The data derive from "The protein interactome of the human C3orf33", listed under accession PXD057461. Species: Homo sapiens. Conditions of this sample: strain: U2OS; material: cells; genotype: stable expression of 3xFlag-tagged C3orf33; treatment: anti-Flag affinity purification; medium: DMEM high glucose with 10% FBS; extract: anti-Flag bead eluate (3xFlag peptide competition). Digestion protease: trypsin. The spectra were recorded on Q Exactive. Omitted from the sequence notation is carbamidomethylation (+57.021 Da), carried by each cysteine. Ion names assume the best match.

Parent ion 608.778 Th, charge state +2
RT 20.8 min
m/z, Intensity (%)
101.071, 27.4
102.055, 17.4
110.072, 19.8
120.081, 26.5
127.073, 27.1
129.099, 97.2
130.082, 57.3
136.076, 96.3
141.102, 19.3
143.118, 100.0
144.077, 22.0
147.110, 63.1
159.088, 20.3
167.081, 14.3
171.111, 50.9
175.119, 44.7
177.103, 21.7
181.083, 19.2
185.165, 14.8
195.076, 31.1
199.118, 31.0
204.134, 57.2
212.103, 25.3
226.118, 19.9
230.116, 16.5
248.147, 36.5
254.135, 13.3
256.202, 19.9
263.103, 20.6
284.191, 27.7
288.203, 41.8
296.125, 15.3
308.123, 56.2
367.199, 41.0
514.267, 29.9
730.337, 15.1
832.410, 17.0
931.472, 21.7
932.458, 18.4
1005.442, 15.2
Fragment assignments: nothing assigned
Candidates, best first: no peptide assigned
Measured neutral mass: 1215.541 Da